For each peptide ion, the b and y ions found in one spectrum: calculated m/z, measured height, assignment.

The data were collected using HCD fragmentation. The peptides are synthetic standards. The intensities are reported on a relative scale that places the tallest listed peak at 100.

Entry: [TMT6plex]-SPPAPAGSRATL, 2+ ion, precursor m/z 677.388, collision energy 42
[
132.102; 2 "y1"
233.150; 7 "y2"
317.202; 100 "b1"
386.719; 29 "y8²⁺"
414.255; 4 "b2"
422.238; 2 "y9²⁺"
460.288; 3 "y4"
470.764; 3 "y10²⁺"
511.308; 2 "b3"
519.291; 29 "y11²⁺"
525.798; 9 "b9²⁺"
547.320; 5 "y5"
561.317; 1 "b10²⁺"
582.345; 43 "b4"
604.341; 8 "y6"
611.841; 2 "b11²⁺"
675.378; 9 "y7"
750.435; 6 "b6"
772.431; 39 "y8"
807.456; 3 "b7"
843.468; 14 "y9"
894.488; 3 "b8"
940.521; 33 "y10"
1037.574; 53 "y11"
]

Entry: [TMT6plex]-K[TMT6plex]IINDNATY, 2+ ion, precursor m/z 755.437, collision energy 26
[
182.081; 3 "y1"
283.129; 8 "y2"
464.323; 5 "b4²⁺"
521.837; 62 "b5²⁺"
578.858; 38 "b6²⁺"
587.428; 5 "b1"
614.377; 89 "b7²⁺"
664.901; 100 "b8²⁺"
697.279; 1 "y6"
700.512; 3 "b2"
813.596; 6 "b3"
927.639; 3 "b4"
1042.666; 3 "b5"
1156.709; 4 "b6"
1227.746; 6 "b7"
]

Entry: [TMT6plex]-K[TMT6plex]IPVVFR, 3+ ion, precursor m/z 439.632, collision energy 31
[
175.119; 50 "y1"
294.218; 73 "b1²⁺"
309.192; 8 "y5²⁺"
322.187; 4 "y2"
350.760; 78 "b2²⁺"
399.286; 5 "b3²⁺"
421.256; 10 "y3"
448.820; 94 "b4²⁺"
498.355; 89 "b5²⁺"
520.324; 8 "y4"
571.889; 28 "b6²⁺"
587.428; 8 "b1"
617.377; 100 "y5"
700.512; 5 "b2"
730.461; 16 "y6"
896.633; 3 "b4"
]

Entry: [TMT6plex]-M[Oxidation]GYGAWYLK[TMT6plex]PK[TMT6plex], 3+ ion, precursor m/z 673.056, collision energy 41
[
376.276; 20 "y1"
377.206; 3 "b1"
415.797; 7 "y3²⁺"
434.227; 1 "b2"
472.339; 10 "y4²⁺"
473.328; 100 "y2"
553.871; 7 "y5²⁺"
597.290; 1 "b3"
646.910; 6 "y6²⁺"
654.312; 2 "b4"
682.429; 2 "y7²⁺"
710.939; 4 "y8²⁺"
725.349; 5 "b5"
792.471; 3 "y9²⁺"
820.982; 8 "y10²⁺"
830.586; 8 "y3"
911.428; 2 "b6"
943.670; 6 "y4"
1106.734; 5 "y5"
1292.813; 2 "y6"
1420.872; 1 "y8"
1640.956; 3 "y10"
]

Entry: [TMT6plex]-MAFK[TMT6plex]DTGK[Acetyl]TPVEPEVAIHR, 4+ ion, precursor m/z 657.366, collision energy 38
[
175.119; 25 "y1"
312.178; 12 "y2"
361.211; 5 "b1"
411.235; 24 "y7²⁺"
425.262; 10 "y3"
432.248; 4 "b2"
468.791; 5 "b4²⁺"
494.279; 18 "b9³⁺"
496.299; 26 "y4"
526.304; 43 "b5²⁺"
526.630; 4 "b10³⁺"
573.817; 3 "y10²⁺"
576.828; 16 "b6²⁺"
595.367; 34 "y5"
605.339; 32 "b7²⁺"
690.391; 85 "b8²⁺"
724.410; 17 "y6"
732.406; 30 "y17³⁺"
740.915; 87 "b9²⁺"
772.429; 4 "b17³⁺"
789.442; 4 "b10²⁺"
821.463; 100 "y7"
838.976; 9 "b11²⁺"
903.497; 7 "b12²⁺"
950.505; 25 "y8"
1049.574; 3 "y9"
1051.601; 2 "b5"
1146.627; 8 "y10"
]

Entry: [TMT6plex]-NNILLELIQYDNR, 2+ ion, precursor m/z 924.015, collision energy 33
[
175.119; 11 "y1"
289.162; 100 "y2"
344.213; 20 "b1"
404.189; 5 "y3"
458.256; 29 "b2"
567.252; 7 "y4"
571.340; 35 "b3"
684.424; 31 "b4"
695.311; 9 "y5"
797.508; 21 "b5"
808.395; 9 "y6"
921.479; 17 "y7"
926.551; 34 "b6"
1039.635; 21 "b7"
1050.521; 13 "y8"
1152.719; 14 "b8"
1163.605; 14 "y9"
1276.690; 18 "y10"
1280.778; 5 "b9"
1389.774; 5 "y11"
1443.841; 1 "b10"
1503.817; 5 "y12"
1558.868; 9 "b11"
]

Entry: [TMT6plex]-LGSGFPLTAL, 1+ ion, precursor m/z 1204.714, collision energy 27
[
304.187; 1 "y3"
343.254; 10 "b1"
400.276; 6 "b2"
487.308; 10 "b3"
514.324; 17 "y5"
544.329; 12 "b4"
661.392; 3 "y6"
691.398; 100 "b5"
788.450; 4 "b6"
862.467; 6 "y9"
901.534; 32 "b7"
1002.582; 34 "b8"
1073.619; 36 "b9"
]

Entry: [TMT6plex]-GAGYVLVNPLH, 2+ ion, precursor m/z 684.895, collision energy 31
[
156.077; 100 "y1"
269.161; 4 "y2"
287.192; 3 "b1"
358.229; 3 "b2"
366.214; 46 "y3"
396.242; 6 "y7²⁺"
415.250; 2 "b3"
480.257; 9 "y4"
578.314; 12 "b4"
579.325; 4 "y5"
677.382; 42 "b5"
790.466; 45 "b6"
791.477; 13 "y7"
889.534; 29 "b7"
1003.577; 47 "b8"
1100.630; 3 "b9"
1213.714; 12 "b10"
]

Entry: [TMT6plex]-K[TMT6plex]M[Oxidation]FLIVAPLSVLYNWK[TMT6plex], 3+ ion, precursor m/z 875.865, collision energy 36
[
294.218; 1 "b1²⁺"
367.735; 2 "b2²⁺"
376.276; 35 "y1"
441.270; 13 "b3²⁺"
497.812; 53 "b4²⁺"
554.354; 86 "b5²⁺"
562.355; 38 "y2"
587.428; 4 "b1"
603.888; 89 "b6²⁺"
639.406; 100 "b7²⁺"
674.895; 4 "y9²⁺"
676.398; 52 "y3"
687.933; 4 "b8²⁺"
734.464; 2 "b2"
744.475; 15 "b9²⁺"
787.991; 16 "b10²⁺"
837.525; 2 "b11²⁺"
839.461; 70 "y4"
881.532; 3 "b3"
894.067; 4 "b12²⁺"
952.545; 49 "y5"
994.616; 7 "b4"
1051.614; 15 "y6"
1107.700; 14 "b5"
1138.646; 28 "y7"
1206.768; 18 "b6"
1251.730; 8 "y8"
1277.806; 23 "b7"
1348.783; 46 "y9"
1419.820; 13 "y10"
1518.888; 6 "y11"
1631.972; 1 "y12"
]

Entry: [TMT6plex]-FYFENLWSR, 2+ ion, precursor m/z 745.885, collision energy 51
[
175.119; 66 "y1"
262.151; 17 "y2"
377.239; 100 "b1"
448.230; 7 "y3"
540.302; 88 "b2"
561.314; 5 "y4"
675.357; 6 "y5"
687.370; 40 "b3"
804.400; 2 "y6"
816.413; 35 "b4"
930.456; 14 "b5"
1114.532; 1 "y8"
]

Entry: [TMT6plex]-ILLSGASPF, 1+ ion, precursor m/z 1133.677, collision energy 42
[
263.139; 12 "y2"
343.254; 100 "b1"
350.171; 1 "y3"
456.338; 64 "b2"
569.422; 26 "b3"
656.454; 15 "b4"
713.476; 19 "b5"
784.513; 4 "b6"
871.545; 1 "b7"
]